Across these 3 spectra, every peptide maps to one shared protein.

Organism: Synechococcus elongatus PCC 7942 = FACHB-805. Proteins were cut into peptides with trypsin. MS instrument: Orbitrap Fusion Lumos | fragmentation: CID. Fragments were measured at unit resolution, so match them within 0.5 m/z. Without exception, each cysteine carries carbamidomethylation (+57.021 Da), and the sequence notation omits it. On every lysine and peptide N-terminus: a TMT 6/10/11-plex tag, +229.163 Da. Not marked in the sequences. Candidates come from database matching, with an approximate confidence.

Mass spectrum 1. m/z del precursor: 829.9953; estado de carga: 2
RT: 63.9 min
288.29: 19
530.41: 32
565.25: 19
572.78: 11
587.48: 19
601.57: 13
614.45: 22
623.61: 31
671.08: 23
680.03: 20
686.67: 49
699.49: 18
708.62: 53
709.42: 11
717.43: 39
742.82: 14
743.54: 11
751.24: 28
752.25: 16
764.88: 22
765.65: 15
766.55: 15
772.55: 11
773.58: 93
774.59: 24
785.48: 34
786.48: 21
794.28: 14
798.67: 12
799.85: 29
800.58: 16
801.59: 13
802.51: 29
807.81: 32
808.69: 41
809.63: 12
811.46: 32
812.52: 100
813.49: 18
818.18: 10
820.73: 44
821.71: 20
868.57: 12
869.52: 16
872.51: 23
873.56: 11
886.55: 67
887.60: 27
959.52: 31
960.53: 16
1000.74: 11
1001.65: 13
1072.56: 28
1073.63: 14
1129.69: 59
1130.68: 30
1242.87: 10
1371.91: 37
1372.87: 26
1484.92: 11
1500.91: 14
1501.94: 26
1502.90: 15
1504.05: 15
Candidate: KADQVELEIR 0.99
Peak labels: y2 at 288.29, y4 at 530.41, b1 at 587.48, b8++ at 686.67, b3 at 773.58, b3 isotope at 774.59, parent-H2O++ at 820.73, y7-H2O at 868.57, y7-NH3 at 869.52, y7 at 886.55, y7 isotope at 887.60, b5 at 1000.74, y8 at 1001.65, y9 at 1072.56, y9 isotope at 1073.63, b6 at 1129.69, b6 isotope at 1130.68, b7 at 1242.87, b8 at 1371.91, b8 isotope at 1372.87, b9 at 1484.92

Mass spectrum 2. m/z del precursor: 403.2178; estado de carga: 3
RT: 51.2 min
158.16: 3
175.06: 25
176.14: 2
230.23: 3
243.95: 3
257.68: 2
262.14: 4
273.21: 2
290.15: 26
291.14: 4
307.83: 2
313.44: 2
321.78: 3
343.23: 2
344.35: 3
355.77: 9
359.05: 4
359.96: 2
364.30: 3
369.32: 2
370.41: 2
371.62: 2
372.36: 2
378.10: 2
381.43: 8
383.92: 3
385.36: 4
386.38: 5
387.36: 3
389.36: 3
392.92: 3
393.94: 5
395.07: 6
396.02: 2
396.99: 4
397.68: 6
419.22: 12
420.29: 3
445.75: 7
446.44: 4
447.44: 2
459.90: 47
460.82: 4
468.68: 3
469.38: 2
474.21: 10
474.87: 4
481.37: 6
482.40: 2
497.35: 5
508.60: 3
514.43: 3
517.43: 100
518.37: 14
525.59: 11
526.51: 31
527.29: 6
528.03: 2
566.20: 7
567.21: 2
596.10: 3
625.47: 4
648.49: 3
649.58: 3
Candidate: RQQFEDR 0.99
Peak labels: y1 at 175.06, y2 at 290.15, y3 at 419.22, y3 isotope at 420.29, b5++ at 459.90, b2 at 514.43, b6++ at 517.43, y4 at 566.20, y4 isotope at 567.21

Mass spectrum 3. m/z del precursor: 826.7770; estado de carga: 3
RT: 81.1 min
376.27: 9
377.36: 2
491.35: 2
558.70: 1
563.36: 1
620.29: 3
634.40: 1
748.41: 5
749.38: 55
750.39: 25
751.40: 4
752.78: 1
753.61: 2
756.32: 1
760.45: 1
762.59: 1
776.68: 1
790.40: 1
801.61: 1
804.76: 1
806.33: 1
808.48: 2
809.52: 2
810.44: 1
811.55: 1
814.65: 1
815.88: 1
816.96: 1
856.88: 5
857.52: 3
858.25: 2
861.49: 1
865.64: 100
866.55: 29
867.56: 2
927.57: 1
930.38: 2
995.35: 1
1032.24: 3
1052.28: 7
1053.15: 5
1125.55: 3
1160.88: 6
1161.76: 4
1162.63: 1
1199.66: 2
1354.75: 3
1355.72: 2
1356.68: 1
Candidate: WFADPNRYPQLLQEDK 0.99
Peak labels: y1 at 376.27, y1 isotope at 377.36, y2 at 491.35, y3 at 620.29, y4 at 748.41, b4 at 749.38, b4 isotope at 750.39, b11++ at 809.52, y12++ at 865.64, y15++ at 1032.24, b15++ at 1052.28, y8 at 1199.66

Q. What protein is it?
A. Small ribosomal subunit protein uS3 (rpsC, Q31L13).

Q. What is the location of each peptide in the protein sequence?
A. WFADPNRYPQLLQEDK (22-37), KADQVELEIR (60-69), RQQFEDR (234-240).

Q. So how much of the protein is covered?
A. That is 33 of 244 residues, so 14%.